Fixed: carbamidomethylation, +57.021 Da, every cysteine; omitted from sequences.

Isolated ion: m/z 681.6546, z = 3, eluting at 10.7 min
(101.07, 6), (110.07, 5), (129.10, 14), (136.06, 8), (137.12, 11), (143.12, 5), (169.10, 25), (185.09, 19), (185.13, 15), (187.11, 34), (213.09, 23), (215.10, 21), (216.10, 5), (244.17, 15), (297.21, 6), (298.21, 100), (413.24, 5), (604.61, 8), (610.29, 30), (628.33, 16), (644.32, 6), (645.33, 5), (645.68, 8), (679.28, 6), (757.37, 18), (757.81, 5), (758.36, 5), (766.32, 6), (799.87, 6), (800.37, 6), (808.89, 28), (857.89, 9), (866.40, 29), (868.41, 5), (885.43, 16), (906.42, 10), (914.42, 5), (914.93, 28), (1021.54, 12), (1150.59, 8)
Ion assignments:
m/z 185.13: y1
m/z 298.21: y2
m/z 413.24: y3
m/z 628.33: y5
m/z 757.37: y6
m/z 885.43: y7
m/z 1021.54: y8
m/z 1150.59: y9
m/z 644.32: y10++
m/z 808.89: y13++
m/z 866.40: y14++
m/z 914.93: y15++
m/z 610.29: y15+++
m/z 215.10: b2
m/z 868.41: y7-NH3
m/z 800.37: y13-NH3++
m/z 857.89: y14-NH3++
m/z 906.42: y15-NH3++
m/z 187.11: a2
m/z 185.09: DP-CO internal
m/z 213.09: DP internal
m/z 216.10: SQ internal
m/z 679.28: PDSQNH internal
m/z 101.07: immonium Q
m/z 110.07: immonium H
Leading candidate: VDPDSQNHEK[Label:13C(6)15N(2)]QESQDLR[Label:13C(6)15N(4)] - 0.99
Chemical formula: C69[13C]12H129N21[15N]6O34
Theoretical neutral mass: 2041.9420 Da
Precursor error: -0.0 ppm
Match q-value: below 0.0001
Protein match: Isoform 4 of Nucleolar and spindle-associated protein 1 (NUSAP1, Q9BXS6-4)
Location: 97-113
Protein's organism: Homo sapiens

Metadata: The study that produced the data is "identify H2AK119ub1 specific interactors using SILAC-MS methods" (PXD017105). organism=Homo sapiens. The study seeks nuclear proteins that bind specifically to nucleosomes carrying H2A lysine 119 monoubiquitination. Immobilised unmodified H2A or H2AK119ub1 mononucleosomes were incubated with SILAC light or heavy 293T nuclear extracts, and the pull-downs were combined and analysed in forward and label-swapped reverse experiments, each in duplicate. Conditions of this sample: strain: HEK293T; material: nuclear extract pull-down; extract: mononucleosome pull-down, in-gel digest; bait: H2AK119ub1 mononucleosome and unmodified H2A mononucleosome mixed. The proteins were cleaved with trypsin. Fragment spectra were generated by HCD and measured on Q Exactive.